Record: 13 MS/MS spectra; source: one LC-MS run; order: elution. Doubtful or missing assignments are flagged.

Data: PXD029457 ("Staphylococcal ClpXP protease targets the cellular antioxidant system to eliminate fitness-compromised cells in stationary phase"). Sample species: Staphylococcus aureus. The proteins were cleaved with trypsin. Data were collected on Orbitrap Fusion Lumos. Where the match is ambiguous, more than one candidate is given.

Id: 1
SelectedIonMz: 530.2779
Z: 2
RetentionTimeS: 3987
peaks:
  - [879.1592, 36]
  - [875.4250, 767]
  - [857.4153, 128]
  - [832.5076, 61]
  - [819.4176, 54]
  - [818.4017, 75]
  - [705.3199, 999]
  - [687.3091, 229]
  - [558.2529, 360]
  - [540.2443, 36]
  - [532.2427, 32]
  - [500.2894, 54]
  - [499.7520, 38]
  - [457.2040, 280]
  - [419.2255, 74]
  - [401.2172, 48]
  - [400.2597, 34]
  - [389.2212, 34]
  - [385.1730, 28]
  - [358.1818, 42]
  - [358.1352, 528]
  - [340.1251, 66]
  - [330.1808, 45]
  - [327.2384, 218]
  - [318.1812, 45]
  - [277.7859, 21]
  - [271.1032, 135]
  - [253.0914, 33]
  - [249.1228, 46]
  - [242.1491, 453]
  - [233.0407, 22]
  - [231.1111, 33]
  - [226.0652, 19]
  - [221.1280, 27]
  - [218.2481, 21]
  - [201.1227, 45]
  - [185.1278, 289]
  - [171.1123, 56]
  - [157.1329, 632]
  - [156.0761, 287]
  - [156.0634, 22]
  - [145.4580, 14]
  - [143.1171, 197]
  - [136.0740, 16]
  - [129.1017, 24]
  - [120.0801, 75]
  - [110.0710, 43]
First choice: ALGIFTVSDH
Est. probability: 0.99
Not ruled out: none
Annotated peaks: 705.3199 = y6; 875.4250 = y8; 157.1329 = a2; 358.1352 = y3; 242.1491 = b3; 558.2529 = y5; 185.1278 = b2; 156.0761 = y1; 457.2040 = y4; 687.3091 = y6-H2O; 143.1171 = internal LG-CO; 271.1032 = y2; 857.4153 = y8-H2O; 818.4017 = y7; 120.0801 = immonium F; 419.2255 = internal GIFT; 340.1251 = y3-H2O; 171.1123 = internal LG; 249.1228 = internal FT; 201.1227 = internal TV; 318.1812 = internal GIF; 110.0710 = immonium H; 540.2443 = y5-H2O; 231.1111 = internal FT-H2O; 253.0914 = y2-H2O; 221.1280 = internal FT-CO

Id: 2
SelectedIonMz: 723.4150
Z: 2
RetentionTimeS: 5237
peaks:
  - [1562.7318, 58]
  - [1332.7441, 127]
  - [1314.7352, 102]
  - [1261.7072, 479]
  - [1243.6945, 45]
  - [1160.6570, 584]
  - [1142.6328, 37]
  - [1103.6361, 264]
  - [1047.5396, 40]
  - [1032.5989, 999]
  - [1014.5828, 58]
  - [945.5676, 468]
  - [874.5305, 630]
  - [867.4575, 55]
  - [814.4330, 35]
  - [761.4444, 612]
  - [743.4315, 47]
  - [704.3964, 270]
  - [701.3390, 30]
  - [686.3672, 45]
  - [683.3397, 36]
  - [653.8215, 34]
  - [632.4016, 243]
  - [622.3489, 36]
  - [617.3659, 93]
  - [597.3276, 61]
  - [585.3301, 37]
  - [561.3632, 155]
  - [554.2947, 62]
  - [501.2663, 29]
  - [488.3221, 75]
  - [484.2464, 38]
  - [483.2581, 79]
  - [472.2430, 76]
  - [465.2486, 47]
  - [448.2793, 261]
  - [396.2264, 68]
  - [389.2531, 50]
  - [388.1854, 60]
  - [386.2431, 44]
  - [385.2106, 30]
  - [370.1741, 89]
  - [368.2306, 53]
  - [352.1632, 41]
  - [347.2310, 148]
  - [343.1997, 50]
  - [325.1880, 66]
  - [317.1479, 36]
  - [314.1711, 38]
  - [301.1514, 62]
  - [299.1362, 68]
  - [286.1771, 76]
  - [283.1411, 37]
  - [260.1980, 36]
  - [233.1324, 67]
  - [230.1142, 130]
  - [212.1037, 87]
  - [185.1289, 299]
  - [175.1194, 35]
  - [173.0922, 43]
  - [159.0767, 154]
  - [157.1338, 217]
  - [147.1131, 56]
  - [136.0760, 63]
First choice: LATGASAIEAITSLK
Est. probability: 0.99
Not ruled out: none
Annotated peaks: 1032.5989 = y10; 874.5305 = y8; 761.4444 = y7; 1160.6570 = y12; 1261.7072 = y13; 945.5676 = y9; 185.1289 = b2; 1103.6361 = y11; 448.2793 = y4; 632.4016 = y6; 157.1338 = a2; 561.3632 = y5; 159.0767 = internal TG; 347.2310 = y3; 230.1142 = internal ATG; 1332.7441 = y14; 1314.7352 = y14-H2O; 212.1037 = internal ATG-H2O; 483.2581 = b6-H2O; 286.1771 = b3; 396.2264 = b5-H2O; 325.1880 = b4-H2O; 301.1514 = internal ATGA; 554.2947 = b7-H2O; 1014.5828 = y10-H2O; 147.1131 = y1; 867.4575 = b10-H2O; 343.1997 = b4; 743.4315 = y7-H2O; 1243.6945 = y13-H2O; 173.0922 = internal AT; 314.1711 = internal AIE; 622.3489 = y13-H2O²⁺; 260.1980 = y2; 317.1479 = internal TGAS; 814.4330 = b9; 385.2106 = internal AIEA; 501.2663 = b6

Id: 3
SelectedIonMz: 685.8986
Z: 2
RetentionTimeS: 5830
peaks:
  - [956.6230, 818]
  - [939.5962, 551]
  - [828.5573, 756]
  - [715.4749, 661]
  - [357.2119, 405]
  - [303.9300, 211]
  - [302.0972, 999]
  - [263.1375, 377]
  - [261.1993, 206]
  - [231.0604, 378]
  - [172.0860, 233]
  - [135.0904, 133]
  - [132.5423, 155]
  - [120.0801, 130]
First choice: DDAIQLSVK[Acetyl]VLK
Est. probability: 0.30
Not ruled out: DDAIQLSVKVLK[Acetyl] 0.05
Annotated peaks, assuming the first: 302.0972 = b3; 956.6230 = y8; 828.5573 = y7; 715.4749 = y6; 939.5962 = y8-NH3; 357.2119 = internal SVK[Acetyl]; 231.0604 = b2

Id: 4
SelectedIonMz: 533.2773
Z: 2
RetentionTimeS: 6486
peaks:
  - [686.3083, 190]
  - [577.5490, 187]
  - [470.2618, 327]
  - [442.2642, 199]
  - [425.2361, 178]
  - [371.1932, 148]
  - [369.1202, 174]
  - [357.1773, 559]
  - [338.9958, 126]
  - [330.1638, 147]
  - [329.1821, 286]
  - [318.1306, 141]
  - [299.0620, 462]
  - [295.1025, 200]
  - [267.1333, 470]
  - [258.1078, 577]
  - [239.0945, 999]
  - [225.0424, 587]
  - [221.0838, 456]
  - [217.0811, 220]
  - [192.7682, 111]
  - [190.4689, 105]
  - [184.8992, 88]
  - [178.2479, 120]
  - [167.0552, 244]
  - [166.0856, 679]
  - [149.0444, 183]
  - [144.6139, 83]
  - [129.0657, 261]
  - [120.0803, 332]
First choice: GAEVILTDTF
Est. probability: 0.99
Not ruled out: none
Annotated peaks: 166.0856 = y1; 258.1078 = b3; 357.1773 = b4; 267.1333 = y2; 120.0803 = immonium F; 470.2618 = b5; 329.1821 = a4; 129.0657 = b2; 442.2642 = a5; 330.1638 = internal LTD; 318.1306 = internal TDT

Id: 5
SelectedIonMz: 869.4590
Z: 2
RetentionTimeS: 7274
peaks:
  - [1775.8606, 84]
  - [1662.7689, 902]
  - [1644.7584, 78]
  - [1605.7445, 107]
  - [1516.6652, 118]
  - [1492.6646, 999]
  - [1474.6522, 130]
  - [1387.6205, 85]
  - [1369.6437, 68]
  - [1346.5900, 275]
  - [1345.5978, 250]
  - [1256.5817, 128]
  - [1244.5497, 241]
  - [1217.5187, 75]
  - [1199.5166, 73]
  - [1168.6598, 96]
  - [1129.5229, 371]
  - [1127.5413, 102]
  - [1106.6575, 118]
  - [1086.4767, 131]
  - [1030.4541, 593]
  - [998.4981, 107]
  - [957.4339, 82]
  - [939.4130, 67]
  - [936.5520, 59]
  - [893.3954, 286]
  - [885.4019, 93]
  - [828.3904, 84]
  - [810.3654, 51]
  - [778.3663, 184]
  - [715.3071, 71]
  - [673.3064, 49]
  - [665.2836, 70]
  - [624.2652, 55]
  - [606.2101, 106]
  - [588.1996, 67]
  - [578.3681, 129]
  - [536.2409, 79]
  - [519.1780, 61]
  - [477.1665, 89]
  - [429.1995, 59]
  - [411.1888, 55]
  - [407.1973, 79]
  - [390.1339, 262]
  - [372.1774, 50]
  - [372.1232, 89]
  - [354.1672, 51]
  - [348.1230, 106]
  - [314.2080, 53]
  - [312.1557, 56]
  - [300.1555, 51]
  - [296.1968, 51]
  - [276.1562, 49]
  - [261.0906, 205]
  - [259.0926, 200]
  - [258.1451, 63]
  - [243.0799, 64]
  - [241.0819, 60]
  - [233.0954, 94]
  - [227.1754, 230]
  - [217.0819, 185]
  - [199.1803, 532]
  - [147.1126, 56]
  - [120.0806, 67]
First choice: EMEEIGLSTGLPLVLH
Est. probability: 0.85
Not ruled out: none
Annotated peaks: 390.1339 = b3; 261.0906 = b2; 578.3681 = y5; 1106.6575 = y11; 233.0954 = a2; 372.1232 = b3-H2O; 243.0799 = b2-H2O; 519.1780 = b4; 936.5520 = y9

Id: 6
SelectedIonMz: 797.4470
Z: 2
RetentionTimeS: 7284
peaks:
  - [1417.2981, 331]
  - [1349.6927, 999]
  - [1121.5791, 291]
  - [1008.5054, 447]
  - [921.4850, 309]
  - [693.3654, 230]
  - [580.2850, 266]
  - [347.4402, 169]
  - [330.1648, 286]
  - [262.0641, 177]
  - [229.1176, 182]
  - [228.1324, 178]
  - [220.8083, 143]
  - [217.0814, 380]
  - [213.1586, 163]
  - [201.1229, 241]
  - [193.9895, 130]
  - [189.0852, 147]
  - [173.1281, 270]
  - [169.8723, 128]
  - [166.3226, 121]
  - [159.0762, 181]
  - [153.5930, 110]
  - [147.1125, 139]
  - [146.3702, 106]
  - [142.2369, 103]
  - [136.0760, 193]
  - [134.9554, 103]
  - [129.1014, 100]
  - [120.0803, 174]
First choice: SEIVSLNHQILDLL
Est. probability: 0.80
Not ruled out: none
Annotated peaks: 1349.6927 = b12; 1008.5054 = b9; 217.0814 = b2; 1121.5791 = b10; 330.1648 = b3; 189.0852 = a2

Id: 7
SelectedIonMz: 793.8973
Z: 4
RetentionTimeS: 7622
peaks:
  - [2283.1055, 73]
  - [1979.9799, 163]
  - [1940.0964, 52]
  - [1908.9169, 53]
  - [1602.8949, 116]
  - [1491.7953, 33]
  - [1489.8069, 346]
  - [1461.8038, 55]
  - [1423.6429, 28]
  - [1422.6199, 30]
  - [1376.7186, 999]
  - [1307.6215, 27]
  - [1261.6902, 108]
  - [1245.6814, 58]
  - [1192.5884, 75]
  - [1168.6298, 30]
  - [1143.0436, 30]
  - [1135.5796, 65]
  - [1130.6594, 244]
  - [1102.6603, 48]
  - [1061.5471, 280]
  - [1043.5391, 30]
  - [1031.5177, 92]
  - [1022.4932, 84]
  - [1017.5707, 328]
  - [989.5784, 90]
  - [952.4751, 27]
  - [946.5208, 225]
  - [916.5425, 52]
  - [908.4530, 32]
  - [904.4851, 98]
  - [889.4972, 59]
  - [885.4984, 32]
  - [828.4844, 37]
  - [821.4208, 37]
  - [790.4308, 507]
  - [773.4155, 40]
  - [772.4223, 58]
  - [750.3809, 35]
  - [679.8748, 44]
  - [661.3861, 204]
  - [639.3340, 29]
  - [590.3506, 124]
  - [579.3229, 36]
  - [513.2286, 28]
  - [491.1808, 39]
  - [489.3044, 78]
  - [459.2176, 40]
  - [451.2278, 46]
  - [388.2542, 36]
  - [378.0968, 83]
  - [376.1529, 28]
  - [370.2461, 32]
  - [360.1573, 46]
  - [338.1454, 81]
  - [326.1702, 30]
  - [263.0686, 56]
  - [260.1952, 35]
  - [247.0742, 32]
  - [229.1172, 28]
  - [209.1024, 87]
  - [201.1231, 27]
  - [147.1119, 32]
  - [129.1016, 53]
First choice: AHELKPDLILMDLLM[Oxidation]DDMDGVEATTQIK selected as M+1
Est. probability: 0.99
Not ruled out: none
Annotated peaks: 1376.7186 = b12; 790.4308 = y7; 1489.8069 = b13; 1017.5707 = b9; 1061.5471 = y10; 1130.6594 = b10; 946.5208 = y9; 661.3861 = y6; 1979.9799 = b17; 590.3506 = y5; 1602.8949 = b14; 1261.6902 = b11; 904.4851 = b8; 989.5784 = a9; 209.1024 = b2; 378.0968 = internal M[Oxidation]DD; 338.1454 = b3; 489.3044 = y4; 1192.5884 = y11; 889.4972 = y8; 772.4223 = y7-H2O; 263.0686 = internal M[Oxidation]D; 1461.8038 = a13; 129.1016 = y1-H2O; 1102.6603 = a10; 451.2278 = b4; 360.1573 = internal LMD; 491.1808 = internal LM[Oxidation]DD; 579.3229 = b5; 388.2542 = y3; 260.1952 = y2; 147.1119 = y1; 370.2461 = y3-H2O; 247.0742 = internal MD; 326.1702 = internal PDL; 1043.5391 = y10-H2O; 1422.6199 = y13; 229.1172 = internal DL; 376.1529 = internal LM[Oxidation]D; 201.1231 = internal DL-CO; 1307.6215 = y12

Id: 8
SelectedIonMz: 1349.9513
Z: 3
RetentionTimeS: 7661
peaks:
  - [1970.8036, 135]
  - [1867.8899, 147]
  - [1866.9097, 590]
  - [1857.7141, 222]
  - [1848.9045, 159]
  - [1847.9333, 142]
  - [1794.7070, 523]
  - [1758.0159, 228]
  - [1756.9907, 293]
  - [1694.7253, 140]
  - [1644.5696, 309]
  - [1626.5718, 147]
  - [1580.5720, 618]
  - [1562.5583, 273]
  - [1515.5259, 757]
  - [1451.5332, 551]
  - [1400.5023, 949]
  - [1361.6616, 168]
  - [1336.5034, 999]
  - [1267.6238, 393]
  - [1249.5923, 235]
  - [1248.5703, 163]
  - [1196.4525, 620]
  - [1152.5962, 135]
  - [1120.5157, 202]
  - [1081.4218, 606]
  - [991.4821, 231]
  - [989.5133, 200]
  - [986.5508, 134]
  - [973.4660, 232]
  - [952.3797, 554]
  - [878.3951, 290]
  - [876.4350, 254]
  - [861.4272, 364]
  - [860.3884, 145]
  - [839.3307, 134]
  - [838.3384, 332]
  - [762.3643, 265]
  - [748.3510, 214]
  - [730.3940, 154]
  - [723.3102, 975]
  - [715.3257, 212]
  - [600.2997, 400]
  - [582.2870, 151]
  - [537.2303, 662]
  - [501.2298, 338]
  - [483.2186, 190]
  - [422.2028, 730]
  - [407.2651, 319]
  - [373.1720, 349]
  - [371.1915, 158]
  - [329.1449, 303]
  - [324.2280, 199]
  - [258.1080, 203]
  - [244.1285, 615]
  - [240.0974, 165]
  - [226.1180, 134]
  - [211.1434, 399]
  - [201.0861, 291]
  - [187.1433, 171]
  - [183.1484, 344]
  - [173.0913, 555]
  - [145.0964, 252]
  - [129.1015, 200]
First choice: TAAEQVDYLEQLVDKYPIITIEDGM[Oxidation]DENDWDGW[Dioxidation]K
Est. probability: 0.90
Not ruled out: none
Annotated peaks: 1336.5034 = y11-CH4SO; 723.3102 = y5; 1400.5023 = y11; 1515.5259 = y12; 422.2028 = y3; 537.2303 = y4; 1196.4525 = y9; 1580.5720 = y13-CH4SO; 244.1285 = b3; 1081.4218 = y8; 1866.9097 = b16; 173.0913 = b2; 952.3797 = y7; 1451.5332 = y12-CH4SO; 1794.7070 = y15-CH4SO; 600.2997 = b6; 211.1434 = internal PI; 373.1720 = b4; 183.1484 = internal PI-CO; 501.2298 = b5; 838.3384 = y6; 1644.5696 = y13; 329.1449 = internal AEQ; 201.0861 = internal AE; 878.3951 = b8; 145.0964 = a2; 973.4660 = b9-H2O; 991.4821 = b9; 715.3257 = b7; 258.1080 = internal EQ; 1120.5157 = b10; 129.1015 = y1-H2O; 324.2280 = internal PII; 483.2186 = b5-H2O; 1361.6616 = b12; 240.0974 = internal EQ-H2O; 1248.5703 = b11; 1848.9045 = b16-H2O; 371.1915 = internal LEQ; 582.2870 = b6-H2O; 1626.5718 = y13-H2O; 860.3884 = b8-H2O; 226.1180 = b3-H2O

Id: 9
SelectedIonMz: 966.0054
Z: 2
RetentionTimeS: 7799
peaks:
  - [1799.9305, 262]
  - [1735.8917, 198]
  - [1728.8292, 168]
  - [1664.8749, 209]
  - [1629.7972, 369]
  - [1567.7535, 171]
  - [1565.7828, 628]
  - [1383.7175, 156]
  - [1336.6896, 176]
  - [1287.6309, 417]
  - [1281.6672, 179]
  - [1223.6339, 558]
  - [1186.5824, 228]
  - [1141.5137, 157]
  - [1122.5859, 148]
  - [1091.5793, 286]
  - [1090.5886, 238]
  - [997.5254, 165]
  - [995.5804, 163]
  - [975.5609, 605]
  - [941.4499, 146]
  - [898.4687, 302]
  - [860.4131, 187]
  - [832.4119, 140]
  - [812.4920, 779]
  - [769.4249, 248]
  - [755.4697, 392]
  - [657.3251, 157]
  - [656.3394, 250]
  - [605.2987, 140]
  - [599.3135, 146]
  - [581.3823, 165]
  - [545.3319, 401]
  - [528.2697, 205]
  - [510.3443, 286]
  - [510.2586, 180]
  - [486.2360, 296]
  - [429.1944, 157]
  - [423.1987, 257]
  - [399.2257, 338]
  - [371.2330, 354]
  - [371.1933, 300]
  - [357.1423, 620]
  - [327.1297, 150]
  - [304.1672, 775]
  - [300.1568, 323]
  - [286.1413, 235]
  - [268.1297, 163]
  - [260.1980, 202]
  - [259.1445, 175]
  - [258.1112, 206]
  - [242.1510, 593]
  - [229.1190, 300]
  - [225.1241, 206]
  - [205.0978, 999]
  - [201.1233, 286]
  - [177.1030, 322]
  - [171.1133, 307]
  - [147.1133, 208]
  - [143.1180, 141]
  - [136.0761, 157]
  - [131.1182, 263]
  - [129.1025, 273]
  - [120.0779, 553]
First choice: VAWEVALESESTPTSLVL
Est. probability: 0.70
Not ruled out: none
Annotated peaks: 171.1133 = b2; 898.4687 = b8; 486.2360 = b4; 656.3394 = b6; 769.4249 = b7; 143.1180 = a2

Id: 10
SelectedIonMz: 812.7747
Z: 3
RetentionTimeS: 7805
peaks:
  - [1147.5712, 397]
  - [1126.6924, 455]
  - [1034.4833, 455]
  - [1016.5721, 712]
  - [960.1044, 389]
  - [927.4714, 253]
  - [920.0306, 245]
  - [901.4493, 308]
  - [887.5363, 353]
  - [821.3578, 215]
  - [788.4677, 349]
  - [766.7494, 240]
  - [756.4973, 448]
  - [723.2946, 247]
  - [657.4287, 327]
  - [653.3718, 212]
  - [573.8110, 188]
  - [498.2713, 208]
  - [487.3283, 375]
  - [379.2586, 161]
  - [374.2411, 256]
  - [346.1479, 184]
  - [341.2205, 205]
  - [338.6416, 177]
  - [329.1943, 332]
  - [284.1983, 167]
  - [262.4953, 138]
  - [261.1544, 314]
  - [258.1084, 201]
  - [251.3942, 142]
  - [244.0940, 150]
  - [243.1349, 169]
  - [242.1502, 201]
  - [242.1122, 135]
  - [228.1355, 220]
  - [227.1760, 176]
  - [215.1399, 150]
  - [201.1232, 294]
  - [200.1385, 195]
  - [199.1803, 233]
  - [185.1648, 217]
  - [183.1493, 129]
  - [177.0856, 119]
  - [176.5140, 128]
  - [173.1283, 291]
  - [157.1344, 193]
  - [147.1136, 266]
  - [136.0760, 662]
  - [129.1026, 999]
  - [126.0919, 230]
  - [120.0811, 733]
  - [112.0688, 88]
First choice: LGLATGGTM[Oxidation]TDLYEQLVK[Acetyl]LLNK
Est. probability: 0.40
Not ruled out: none
Annotated peaks: 129.1026 = y1-H2O; 136.0760 = immonium Y; 1126.6924 = y9; 1034.4833 = b11; 756.4973 = y6; 1147.5712 = b12; 487.3283 = y4; 657.4287 = y5; 261.1544 = y2; 901.4493 = b10-H2O; 147.1136 = y1; 374.2411 = y3; 126.0919 = immonium K(ac)-NH3; 653.3718 = b8-H2O; 341.2205 = internal QLV; 242.1502 = internal GLA; 284.1983 = b3

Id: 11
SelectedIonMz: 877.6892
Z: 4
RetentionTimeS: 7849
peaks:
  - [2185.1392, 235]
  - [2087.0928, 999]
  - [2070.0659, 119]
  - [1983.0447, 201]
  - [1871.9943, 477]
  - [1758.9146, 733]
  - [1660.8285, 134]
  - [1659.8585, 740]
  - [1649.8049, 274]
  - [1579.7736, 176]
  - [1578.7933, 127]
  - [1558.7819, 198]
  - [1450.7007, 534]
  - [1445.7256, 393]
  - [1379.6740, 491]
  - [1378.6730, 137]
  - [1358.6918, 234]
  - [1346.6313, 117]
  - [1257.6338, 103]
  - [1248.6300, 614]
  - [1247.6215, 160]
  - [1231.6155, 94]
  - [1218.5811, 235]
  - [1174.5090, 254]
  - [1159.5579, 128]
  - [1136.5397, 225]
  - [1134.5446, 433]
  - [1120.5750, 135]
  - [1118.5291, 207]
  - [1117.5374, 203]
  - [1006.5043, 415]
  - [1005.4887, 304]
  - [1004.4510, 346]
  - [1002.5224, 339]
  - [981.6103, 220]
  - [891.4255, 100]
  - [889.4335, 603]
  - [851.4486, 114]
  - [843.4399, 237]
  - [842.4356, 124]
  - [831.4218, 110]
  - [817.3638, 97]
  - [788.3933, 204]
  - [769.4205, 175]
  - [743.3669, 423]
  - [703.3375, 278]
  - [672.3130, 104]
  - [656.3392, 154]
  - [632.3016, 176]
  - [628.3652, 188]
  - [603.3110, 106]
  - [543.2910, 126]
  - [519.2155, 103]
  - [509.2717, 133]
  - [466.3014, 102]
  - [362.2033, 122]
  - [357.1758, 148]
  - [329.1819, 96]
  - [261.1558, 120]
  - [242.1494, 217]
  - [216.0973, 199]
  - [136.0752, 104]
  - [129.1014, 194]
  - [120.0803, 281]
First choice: GVQGMNTLEEDFVSQLVTLSTHDHVLFFTNK selected as M+1
Est. probability: 0.98
Not ruled out: none
Annotated peaks: 2087.0928 = y18; 1659.8585 = y14; 1758.9146 = y15; 1871.9943 = y16; 1445.7256 = y12; 120.0803 = immonium F; 1174.5090 = b11; 1358.6918 = y11; 1117.5374 = y29³⁺; 1983.0447 = y17-NH3; 1558.7819 = y13; 129.1014 = a2; 769.4205 = y6; 656.3392 = y5; 1120.5750 = y9; 509.2717 = y4; 362.2033 = y3; 261.1558 = y2; 2070.0659 = y18-NH3; 1257.6338 = y10; 329.1819 = internal NTL

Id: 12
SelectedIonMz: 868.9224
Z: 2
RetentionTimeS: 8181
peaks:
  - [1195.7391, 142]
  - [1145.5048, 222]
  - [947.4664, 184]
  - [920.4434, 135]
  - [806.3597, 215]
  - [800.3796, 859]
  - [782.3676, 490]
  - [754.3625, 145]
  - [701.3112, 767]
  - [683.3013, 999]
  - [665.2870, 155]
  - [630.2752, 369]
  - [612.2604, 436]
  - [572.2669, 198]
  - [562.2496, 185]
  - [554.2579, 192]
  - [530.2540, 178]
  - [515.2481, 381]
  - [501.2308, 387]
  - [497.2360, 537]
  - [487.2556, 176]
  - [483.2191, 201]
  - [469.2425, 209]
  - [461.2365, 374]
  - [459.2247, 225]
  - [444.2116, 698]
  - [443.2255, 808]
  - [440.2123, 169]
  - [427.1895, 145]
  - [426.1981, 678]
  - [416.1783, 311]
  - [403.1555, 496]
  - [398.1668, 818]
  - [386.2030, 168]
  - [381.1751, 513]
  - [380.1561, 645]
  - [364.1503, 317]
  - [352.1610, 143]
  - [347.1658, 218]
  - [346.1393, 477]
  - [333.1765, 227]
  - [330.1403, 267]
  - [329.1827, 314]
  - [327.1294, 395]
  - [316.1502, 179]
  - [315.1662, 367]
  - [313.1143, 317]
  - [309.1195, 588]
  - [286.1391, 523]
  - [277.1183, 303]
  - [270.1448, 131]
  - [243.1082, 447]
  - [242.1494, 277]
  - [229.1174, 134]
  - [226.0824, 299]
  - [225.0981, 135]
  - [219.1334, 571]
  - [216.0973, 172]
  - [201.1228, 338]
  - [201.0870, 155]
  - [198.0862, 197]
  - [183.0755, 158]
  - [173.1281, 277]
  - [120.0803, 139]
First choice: EAGSAVDAVFESIQNSL
Est. probability: 0.99
Not ruled out: none
Annotated peaks: 683.3013 = b8-H2O; 800.3796 = b9; 398.1668 = b5-H2O; 443.2255 = y4-H2O; 701.3112 = b8; 444.2116 = y4-NH3; 219.1334 = y2; 497.2360 = b6-H2O; 286.1391 = internal AVD; 782.3676 = b9-H2O; 346.1393 = internal FES-H2O; 243.1082 = internal QN; 612.2604 = b7-H2O; 327.1294 = b4-H2O; 515.2481 = b6; 461.2365 = y4; 630.2752 = b7; 315.1662 = y3-H2O; 201.1228 = y2-H2O; 364.1503 = internal FES; 329.1827 = internal SIQ; 416.1783 = b5; 277.1183 = internal FE; 242.1494 = internal IQ; 330.1403 = internal QNS; 333.1765 = y3; 1145.5048 = b12-H2O; 198.0862 = internal AGS-H2O; 316.1502 = y3-NH3; 487.2556 = a6; 216.0973 = internal AGS; 183.0755 = b2-H2O; 201.0870 = b2; 120.0803 = immonium F; 920.4434 = y8-NH3

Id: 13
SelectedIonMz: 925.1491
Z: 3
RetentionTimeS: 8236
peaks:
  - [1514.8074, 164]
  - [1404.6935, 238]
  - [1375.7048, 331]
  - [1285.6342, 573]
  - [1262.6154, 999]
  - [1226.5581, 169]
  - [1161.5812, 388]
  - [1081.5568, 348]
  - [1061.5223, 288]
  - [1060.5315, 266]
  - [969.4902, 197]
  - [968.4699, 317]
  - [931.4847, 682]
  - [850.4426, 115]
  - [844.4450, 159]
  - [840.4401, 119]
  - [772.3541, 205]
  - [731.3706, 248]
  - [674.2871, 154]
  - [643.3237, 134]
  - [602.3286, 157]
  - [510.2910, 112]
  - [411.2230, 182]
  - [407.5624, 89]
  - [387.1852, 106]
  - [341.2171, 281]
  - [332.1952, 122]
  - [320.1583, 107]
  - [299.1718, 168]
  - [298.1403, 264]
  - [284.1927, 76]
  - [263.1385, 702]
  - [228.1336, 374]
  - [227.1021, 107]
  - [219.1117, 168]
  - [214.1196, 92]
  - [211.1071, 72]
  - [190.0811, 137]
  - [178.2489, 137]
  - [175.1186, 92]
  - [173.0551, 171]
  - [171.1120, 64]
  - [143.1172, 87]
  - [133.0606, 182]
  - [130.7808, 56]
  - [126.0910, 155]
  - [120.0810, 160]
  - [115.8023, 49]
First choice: VNDQTN[Deamidated]VPVIFGILTTESIEQAVER
Est. probability: 0.75
Not ruled out: VNDQ[Deamidated]TNVPVIFGILTTESIEQAVER 0.15; VN[Deamidated]DQTNVPVIFGILTTESIEQAVER 0.05
Annotated peaks, assuming the first: 1262.6154 = y11; 931.4847 = y8; 1285.6342 = b12; 1161.5812 = y10; 1081.5568 = b10; 1375.7048 = y12; 968.4699 = b9; 1060.5315 = y9; 731.3706 = y6; 772.3541 = b7; 411.2230 = internal N[Deamidated]VPV; 299.1718 = internal QAV; 120.0810 = immonium F; 844.4450 = y7; 602.3286 = y5; 214.1196 = b2; 175.1186 = y1; 143.1172 = internal GI-CO; 171.1120 = internal GI